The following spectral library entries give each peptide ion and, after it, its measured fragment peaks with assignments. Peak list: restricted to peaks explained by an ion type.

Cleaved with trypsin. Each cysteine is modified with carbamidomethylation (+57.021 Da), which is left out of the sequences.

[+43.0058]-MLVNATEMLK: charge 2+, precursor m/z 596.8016
260.138 : 87 = a2
288.134 : 51 = b2
387.203 : 27 = b3
520.280 : 13 = y4
572.281 : 13 = b5
621.323 : 10 = y5
692.362 : 27 = y6
785.354 : 5 = b7-NH3
802.388 : 5 = b7
806.403 : 85 = y7
887.465 : 6 = y8-H2O
888.451 : 8 = y8-NH3
905.468 : 100 = y8
933.422 : 7 = b8
1018.567 : 7 = y9
Reliability: 0.85

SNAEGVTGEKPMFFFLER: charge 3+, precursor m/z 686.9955
202.082 : 31 = b2
273.115 : 17 = b3
402.154 : 34 = b4
442.149 : 18 = b5-NH3
478.227 : 17 = b10-H2O^2+
541.223 : 7 = b6-NH3
543.767 : 16 = y8^2+
558.244 : 24 = b6
564.309 : 6 = y4
607.818 : 19 = y9^2+
680.999 : 15 = precursor-H2O^3+
989.486 : 6 = y7
1501.747 : 73 = y12
1600.812 : 41 = y13
1657.831 : 100 = y14
1786.869 : 71 = y15
Reliability: 0.99